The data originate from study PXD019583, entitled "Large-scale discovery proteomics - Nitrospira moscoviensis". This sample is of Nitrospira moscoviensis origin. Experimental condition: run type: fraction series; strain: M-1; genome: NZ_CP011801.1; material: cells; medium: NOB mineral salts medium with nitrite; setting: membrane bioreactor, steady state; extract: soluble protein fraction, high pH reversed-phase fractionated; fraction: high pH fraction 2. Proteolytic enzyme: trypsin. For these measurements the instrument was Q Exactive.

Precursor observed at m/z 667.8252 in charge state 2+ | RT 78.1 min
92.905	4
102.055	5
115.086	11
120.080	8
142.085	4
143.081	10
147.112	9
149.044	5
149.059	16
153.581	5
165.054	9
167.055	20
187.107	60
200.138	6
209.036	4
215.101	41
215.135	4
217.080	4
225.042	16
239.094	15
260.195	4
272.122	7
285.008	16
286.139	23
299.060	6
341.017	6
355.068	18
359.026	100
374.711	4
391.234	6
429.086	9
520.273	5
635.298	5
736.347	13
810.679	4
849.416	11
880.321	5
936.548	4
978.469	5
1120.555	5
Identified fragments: imm(E) (102.06), y1 (147.11), a2 (187.11), b2 (215.10), y2 (260.20), int(AAE) (272.12), b3 (286.14), y3 (391.23), y4 (520.27), y5 (635.30), y6 (736.35), y7 (849.42), y8 (978.47), y10 (1120.56)
Likeliest peptide: DVAAELTDEMIK
Probability correct: 0.99
Elemental formula: C56H95N13O22S | Precursor error: -5.8 ppm | Intensity explained: 39% | Protein: Lipoprotein (NITMOv2_2289, A0A0K2GCM1) | Location: 183-194 | Measured neutral mass: 1333.636 Da | Order taken from the database: D1-V2